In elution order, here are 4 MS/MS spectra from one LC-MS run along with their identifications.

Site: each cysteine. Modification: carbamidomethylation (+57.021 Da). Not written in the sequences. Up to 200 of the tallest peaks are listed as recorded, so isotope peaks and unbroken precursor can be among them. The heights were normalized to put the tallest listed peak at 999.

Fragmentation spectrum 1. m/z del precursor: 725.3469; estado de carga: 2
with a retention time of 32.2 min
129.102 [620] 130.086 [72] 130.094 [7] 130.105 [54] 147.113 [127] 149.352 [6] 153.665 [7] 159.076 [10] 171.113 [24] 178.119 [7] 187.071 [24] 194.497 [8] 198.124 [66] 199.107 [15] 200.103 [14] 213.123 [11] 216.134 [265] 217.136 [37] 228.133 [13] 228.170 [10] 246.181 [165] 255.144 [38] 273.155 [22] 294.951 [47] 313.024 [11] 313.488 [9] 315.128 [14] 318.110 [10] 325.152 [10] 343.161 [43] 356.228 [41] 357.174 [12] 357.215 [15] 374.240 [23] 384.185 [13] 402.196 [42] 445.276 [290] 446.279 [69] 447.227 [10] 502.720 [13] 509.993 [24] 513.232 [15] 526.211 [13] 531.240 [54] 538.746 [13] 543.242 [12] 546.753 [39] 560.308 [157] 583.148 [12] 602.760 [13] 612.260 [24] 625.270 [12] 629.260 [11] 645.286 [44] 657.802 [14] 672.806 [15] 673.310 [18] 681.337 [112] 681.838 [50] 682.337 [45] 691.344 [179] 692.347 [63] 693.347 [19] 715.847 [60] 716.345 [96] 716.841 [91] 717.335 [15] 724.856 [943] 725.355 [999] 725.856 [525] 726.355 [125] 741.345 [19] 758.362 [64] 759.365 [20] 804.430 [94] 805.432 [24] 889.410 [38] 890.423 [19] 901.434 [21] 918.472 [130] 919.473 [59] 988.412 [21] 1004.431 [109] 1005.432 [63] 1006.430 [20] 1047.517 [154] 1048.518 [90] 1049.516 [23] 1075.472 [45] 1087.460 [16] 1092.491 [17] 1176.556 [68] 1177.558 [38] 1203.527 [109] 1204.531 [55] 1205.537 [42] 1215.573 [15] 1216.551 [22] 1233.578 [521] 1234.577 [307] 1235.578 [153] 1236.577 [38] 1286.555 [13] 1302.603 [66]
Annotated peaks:
147.11,y1
246.18,y2
374.24,y3
445.28,y4
560.31,y5
691.34,y6
804.43,y7
918.47,y8
1047.52,y9
1176.56,y10
1233.58,y11
681.34,y12++
216.13,b2
273.16,b3
402.20,b4
531.24,b5
645.29,b6
758.36,b7
889.41,b8
1004.43,b9
502.72,b9++
1075.47,b10
1203.53,b11
1302.60,b12
129.10,y1-H2O
130.09,y1-NH3
228.17,y2-H2O
356.23,y3-H2O
357.22,y3-NH3
901.43,y8-NH3
1215.57,y11-H2O
1216.55,y11-NH3
198.12,b2-H2O
199.11,b2-NH3
255.14,b3-H2O
384.19,b4-H2O
513.23,b5-H2O
741.35,b7-NH3
715.85,prec-H2O++
716.35,prec-NH3++
724.86,prec++
159.08,GE-CO internal
187.07,GE internal
200.10,AQ internal
228.13,NL internal
315.13,DAQ internal
318.11,MDA internal
357.17,ENL internal
130.11,y1-H2O 13C
217.14,b2 13C
446.28,y4 13C
681.84,y12++ 13C
682.34,y12++ 13C2
692.35,y6 13C
693.35,y6 13C2
716.84,prec-NH3++ 13C
725.36,prec++ 13C
725.86,prec++ 13C2
726.36,prec++ 13C3
759.37,b7 13C
805.43,y7 13C
919.47,y8 13C
1005.43,b9 13C
1006.43,b9 13C2
1048.52,y9 13C
1049.52,y9 13C2
1177.56,y10 13C
1204.53,b11 13C
1205.54,b11 13C2
1234.58,y11 13C
1235.58,y11 13C2
1236.58,y11 13C3
Ranking:
1. SKGEENLMDAQVK selected as M+1, 90%
Chemical formula: C59H101N17O23S; Matched intensity: 94%; Backbone bonds with an ion: 12 of 12

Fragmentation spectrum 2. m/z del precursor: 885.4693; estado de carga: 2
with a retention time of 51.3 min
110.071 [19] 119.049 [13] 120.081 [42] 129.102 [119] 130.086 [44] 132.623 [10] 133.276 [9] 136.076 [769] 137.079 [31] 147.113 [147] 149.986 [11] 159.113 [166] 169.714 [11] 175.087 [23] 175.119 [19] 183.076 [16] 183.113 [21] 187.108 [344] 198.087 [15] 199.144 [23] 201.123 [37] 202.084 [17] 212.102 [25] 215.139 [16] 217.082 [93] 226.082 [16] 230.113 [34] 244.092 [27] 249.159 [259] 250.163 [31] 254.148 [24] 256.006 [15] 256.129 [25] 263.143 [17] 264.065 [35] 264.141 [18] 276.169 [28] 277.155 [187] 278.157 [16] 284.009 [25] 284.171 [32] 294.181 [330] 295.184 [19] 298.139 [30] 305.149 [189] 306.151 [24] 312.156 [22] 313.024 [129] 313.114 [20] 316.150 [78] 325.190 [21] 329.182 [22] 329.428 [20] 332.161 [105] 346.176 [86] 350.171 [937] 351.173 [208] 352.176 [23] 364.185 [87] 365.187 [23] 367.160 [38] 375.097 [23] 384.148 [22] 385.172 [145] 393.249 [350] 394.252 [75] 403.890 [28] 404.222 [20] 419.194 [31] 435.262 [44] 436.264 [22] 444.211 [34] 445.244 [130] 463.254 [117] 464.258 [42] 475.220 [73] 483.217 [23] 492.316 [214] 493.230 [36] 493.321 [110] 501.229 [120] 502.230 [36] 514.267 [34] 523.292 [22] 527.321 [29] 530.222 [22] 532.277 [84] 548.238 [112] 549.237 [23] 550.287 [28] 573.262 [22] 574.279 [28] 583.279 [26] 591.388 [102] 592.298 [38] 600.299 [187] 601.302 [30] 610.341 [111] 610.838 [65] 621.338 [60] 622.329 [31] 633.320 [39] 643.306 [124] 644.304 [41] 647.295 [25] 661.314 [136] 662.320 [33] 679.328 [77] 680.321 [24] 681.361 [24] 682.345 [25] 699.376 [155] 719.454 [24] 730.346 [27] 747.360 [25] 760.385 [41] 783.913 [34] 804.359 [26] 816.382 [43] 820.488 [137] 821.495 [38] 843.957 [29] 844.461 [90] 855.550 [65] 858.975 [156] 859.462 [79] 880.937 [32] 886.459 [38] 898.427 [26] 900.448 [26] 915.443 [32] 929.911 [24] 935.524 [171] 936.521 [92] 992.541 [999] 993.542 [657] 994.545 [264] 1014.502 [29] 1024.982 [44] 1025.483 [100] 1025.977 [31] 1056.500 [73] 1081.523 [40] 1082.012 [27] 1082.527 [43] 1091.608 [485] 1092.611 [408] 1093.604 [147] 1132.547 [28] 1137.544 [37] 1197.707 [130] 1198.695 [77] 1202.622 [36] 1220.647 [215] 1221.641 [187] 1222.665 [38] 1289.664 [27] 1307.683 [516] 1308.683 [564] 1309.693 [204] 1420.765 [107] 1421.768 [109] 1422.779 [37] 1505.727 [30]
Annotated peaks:
147.11,y1
294.18,y2
393.25,y3
492.32,y4
591.39,y5
820.49,y7
935.52,y8
992.54,y9
1091.61,y10
1220.65,y11
1307.68,y12
1420.77,y13
187.11,b2
350.17,b3
463.25,b4
550.29,b5
679.33,b6
129.10,y1-H2O
130.09,y1-NH3
276.17,y2-H2O
277.16,y2-NH3
1289.66,y12-H2O
332.16,b3-H2O
445.24,b4-H2O
532.28,b5-H2O
661.31,b6-H2O
760.39,b7-H2O
159.11,a2
435.26,a4
183.11,LS-H2O internal
199.14,VV internal
201.12,LS internal
212.10,TQ-H2O internal
217.08,SE internal
230.11,TQ internal
298.14,SEV-H2O internal
316.15,SEV internal
329.18,TQV internal
346.18,YLS-H2O internal
364.19,YLS internal
444.21,DTQV internal
493.23,YLSE internal
120.08,immonium F
136.08,immonium Y
137.08,immonium Y 13C
278.16,y2-NH3 13C
295.18,y2 13C
351.17,b3 13C
352.18,b3 13C2
365.19,YLS internal 13C
394.25,y3 13C
436.26,a4 13C
464.26,b4 13C
493.32,y4 13C
662.32,b6-H2O 13C
821.50,y7 13C
936.52,y8 13C
993.54,y9 13C
994.55,y9 13C2
1092.61,y10 13C
1221.64,y11 13C
1308.68,y12 13C
1309.69,y12 13C2
1421.77,y13 13C
1422.78,y13 13C2
Ranking:
1. SVYLSEVGDTQVVVFK, 99%
Chemical formula: C81H128N18O26; Matched intensity: 70%; Backbone bonds with an ion: 13 of 15

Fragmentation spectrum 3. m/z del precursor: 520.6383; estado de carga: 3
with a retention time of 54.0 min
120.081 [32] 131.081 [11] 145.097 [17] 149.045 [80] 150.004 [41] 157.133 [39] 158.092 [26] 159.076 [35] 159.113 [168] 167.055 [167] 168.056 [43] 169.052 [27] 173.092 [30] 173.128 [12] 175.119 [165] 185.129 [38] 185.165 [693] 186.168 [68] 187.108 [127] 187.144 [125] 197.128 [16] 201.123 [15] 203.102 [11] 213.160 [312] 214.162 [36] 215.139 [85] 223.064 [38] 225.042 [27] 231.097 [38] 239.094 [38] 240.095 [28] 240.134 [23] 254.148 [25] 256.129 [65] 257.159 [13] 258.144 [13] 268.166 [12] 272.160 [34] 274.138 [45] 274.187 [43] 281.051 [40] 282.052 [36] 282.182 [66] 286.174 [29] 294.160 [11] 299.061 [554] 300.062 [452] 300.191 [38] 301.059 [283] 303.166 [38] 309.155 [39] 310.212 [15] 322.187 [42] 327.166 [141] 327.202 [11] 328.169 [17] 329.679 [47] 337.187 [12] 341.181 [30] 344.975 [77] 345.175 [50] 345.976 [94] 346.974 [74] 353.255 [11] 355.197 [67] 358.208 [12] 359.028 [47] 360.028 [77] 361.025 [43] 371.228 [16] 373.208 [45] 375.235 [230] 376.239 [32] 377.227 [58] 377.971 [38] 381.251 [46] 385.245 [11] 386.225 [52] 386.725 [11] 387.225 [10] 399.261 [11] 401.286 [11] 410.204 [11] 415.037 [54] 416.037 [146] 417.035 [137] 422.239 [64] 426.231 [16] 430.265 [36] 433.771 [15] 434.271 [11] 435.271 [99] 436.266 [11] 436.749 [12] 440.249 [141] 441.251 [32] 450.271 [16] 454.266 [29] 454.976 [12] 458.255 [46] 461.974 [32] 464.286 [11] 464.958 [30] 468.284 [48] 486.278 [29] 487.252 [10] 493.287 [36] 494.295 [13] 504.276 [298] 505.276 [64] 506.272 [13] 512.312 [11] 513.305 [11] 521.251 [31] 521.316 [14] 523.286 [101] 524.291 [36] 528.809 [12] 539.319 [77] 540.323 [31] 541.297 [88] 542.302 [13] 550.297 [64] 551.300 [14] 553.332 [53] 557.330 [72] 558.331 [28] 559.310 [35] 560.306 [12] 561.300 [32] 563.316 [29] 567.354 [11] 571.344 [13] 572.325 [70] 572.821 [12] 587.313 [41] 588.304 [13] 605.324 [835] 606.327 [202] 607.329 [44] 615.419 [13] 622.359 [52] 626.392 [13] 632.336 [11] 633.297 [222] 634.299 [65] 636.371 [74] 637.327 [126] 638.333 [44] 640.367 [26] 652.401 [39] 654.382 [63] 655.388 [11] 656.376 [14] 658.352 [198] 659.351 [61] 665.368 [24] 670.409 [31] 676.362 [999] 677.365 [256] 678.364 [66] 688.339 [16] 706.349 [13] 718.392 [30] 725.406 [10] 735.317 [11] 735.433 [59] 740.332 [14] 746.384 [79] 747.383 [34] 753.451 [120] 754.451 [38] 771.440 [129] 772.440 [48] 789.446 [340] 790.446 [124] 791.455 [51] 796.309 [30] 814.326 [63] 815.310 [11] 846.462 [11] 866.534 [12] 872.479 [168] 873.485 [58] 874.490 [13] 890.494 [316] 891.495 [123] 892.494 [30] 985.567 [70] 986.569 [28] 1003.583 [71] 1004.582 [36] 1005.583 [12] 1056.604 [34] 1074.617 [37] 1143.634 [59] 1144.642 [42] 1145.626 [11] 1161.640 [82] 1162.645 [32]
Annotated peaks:
175.12,y1
274.19,y2
375.24,y3
504.28,y4
605.32,y5
303.17,y5++
676.36,y6
789.45,y7
890.49,y8
1003.58,y9
1074.62,y10
1161.64,y11
213.16,b2
300.19,b3
399.26,b4
557.33,b6
670.41,b7
158.09,y1-NH3
257.16,y2-NH3
358.21,y3-NH3
487.25,y4-NH3
587.31,y5-H2O
588.30,y5-NH3
294.16,y5-H2O++
658.35,y6-H2O
329.68,y6-H2O++
771.44,y7-H2O
386.23,y7-H2O++
872.48,y8-H2O
436.75,y8-H2O++
985.57,y9-H2O
493.29,y9-H2O++
1056.60,y10-H2O
528.81,y10-H2O++
1143.63,y11-H2O
572.33,y11-H2O++
665.37,y13-H2O++
282.18,b3-H2O
381.25,b4-H2O
468.28,b5-H2O
539.32,b6-H2O
652.40,b7-H2O
753.45,b8-H2O
866.53,b9-H2O
185.17,a2
131.08,SA-CO internal
145.10,AT-CO internal
157.13,AL-CO internal
159.08,SA internal
159.11,VS-CO internal
173.09,AT internal
173.13,TV-CO internal
185.13,AL internal
187.11,VS internal
187.14,LT-CO internal
197.13,LT-H2O internal
201.12,TV internal
203.10,TE-CO internal
215.14,LT internal
231.10,TE internal
240.13,VSA-H2O internal
254.15,SAL-H2O internal
256.13,SVS-H2O internal
258.14,VSA internal
268.17,VSV-H2O internal
272.16,SAL internal
274.14,SVS internal
286.17,VSV internal
345.18,SVSA internal
371.23,VSAL internal
373.21,VSVS internal
387.23,TLAT internal
186.17,a2 13C
214.16,b2 13C
376.24,y3 13C
386.73,y7-H2O++ 13C
505.28,y4 13C
540.32,b6-H2O 13C
558.33,b6 13C
572.82,y11-H2O++ 13C
606.33,y5 13C
607.33,y5 13C2
659.35,y6-H2O 13C
677.37,y6 13C
678.36,y6 13C2
754.45,b8-H2O 13C
772.44,y7-H2O 13C
790.45,y7 13C
791.46,y7 13C2
873.49,y8-H2O 13C
874.49,y8-H2O 13C2
891.50,y8 13C
892.49,y8 13C2
986.57,y9-H2O 13C
1004.58,y9 13C
1005.58,y9 13C2
1144.64,y11-H2O 13C
1162.65,y11 13C
Ranking:
1. LVSVSALTLATETVR, 99%
Chemical formula: C68H122N18O23; Matched intensity: 61%; Backbone bonds with an ion: 13 of 14

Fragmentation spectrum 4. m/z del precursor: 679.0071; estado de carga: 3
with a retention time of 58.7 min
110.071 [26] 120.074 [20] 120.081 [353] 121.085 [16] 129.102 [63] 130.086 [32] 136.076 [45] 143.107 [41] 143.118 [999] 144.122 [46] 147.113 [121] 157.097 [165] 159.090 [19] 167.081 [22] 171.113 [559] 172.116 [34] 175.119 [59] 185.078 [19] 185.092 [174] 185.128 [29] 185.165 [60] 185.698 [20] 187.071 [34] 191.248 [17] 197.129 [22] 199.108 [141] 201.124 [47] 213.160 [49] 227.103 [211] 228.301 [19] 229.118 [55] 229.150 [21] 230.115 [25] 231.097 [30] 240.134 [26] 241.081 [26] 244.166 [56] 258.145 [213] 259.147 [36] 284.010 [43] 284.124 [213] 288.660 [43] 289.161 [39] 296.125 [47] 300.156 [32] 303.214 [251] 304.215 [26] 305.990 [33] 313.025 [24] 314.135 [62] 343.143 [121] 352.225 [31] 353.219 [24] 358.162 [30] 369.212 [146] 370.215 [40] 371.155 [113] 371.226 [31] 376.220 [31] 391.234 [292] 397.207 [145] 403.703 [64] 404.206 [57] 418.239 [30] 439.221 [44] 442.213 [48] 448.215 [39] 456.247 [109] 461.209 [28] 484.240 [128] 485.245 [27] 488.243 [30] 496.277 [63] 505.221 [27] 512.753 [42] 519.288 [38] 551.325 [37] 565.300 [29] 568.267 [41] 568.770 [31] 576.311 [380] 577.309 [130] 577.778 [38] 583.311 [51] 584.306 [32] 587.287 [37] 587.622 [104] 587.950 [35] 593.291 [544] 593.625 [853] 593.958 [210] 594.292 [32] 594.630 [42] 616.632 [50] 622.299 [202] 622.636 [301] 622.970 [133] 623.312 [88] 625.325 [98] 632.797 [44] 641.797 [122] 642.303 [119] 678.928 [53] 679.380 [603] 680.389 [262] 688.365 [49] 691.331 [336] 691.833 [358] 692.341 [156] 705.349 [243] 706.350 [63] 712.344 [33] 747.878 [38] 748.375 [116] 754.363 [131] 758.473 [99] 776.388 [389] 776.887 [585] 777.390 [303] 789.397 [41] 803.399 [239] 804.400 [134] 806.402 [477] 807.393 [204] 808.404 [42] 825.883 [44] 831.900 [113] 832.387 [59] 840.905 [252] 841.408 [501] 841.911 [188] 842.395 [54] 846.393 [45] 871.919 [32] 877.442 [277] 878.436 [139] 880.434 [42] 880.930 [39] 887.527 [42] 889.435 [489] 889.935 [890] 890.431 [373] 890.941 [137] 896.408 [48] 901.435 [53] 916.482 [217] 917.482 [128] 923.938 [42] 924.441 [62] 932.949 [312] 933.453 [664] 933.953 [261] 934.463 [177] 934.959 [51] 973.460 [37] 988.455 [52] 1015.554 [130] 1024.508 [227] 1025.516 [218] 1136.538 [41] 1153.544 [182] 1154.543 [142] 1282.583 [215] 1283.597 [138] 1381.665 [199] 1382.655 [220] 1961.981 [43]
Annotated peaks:
147.11,y1
303.21,y2
418.24,y3
519.29,y4
576.31,y5
288.66,y5++
705.35,y6
806.40,y7
403.70,y7++
877.44,y8
439.22,y8++
1024.51,y9
512.75,y9++
1153.54,y10
1282.58,y11
641.80,y11++
1381.67,y12
691.33,y12++
747.88,y13++
776.39,y14++
840.91,y15++
889.44,y16++
593.29,y16+++
932.95,y17++
622.30,y17+++
171.11,b2
258.15,b3
484.24,b5
129.10,y1-H2O
130.09,y1-NH3
1136.54,y10-NH3
568.27,y10-H2O++
632.80,y11-H2O++
831.90,y15-H2O++
832.39,y15-NH3++
880.43,y16-H2O++
923.94,y17-H2O++
924.44,y17-NH3++
240.13,b3-H2O
143.12,a2
456.25,a5
157.10,SP-CO internal
167.08,SP-H2O internal
185.09,SP internal
185.17,IV-CO internal
187.07,EG internal
199.11,PE-CO internal
201.12,IS internal
213.16,IV internal
227.10,PE internal
229.12,VE internal
231.10,TE internal
284.12,PEG internal
296.13,SPE-H2O internal
300.16,EGI internal
314.14,SPE internal
358.16,VEE internal
371.16,SPEG internal
397.21,PEGI internal
496.28,PEGIV internal
120.08,immonium F
121.09,immonium F 13C
144.12,a2 13C
172.12,b2 13C
259.15,b3 13C
304.22,y2 13C
404.21,y7++ 13C
485.25,b5 13C
568.77,y10-H2O++ 13C
577.31,y5 13C
593.63,y16+++ 13C
593.96,y16+++ 13C2
594.29,y16+++ 13C3
622.64,y17+++ 13C
622.97,y17+++ 13C2
642.30,y11++ 13C
691.83,y12++ 13C
692.34,y12++ 13C2
706.35,y6 13C
776.89,y14++ 13C
777.39,y14++ 13C2
841.41,y15++ 13C
841.91,y15++ 13C2
880.93,y16-H2O++ 13C
889.94,y16++ 13C
890.43,y16++ 13C2
933.45,y17++ 13C
933.95,y17++ 13C2
934.46,y17++ 13C3
1025.52,y9 13C
1154.54,y10 13C
1283.60,y11 13C
Ranking:
1. GISPEGIVEEFATEGTDRK, 90%
Chemical formula: C87H139N23O33; Matched intensity: 75%; Backbone bonds with an ion: 17 of 18

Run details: The sample was prepared from Homo sapiens. Spectra were acquired by HCD fragmentation.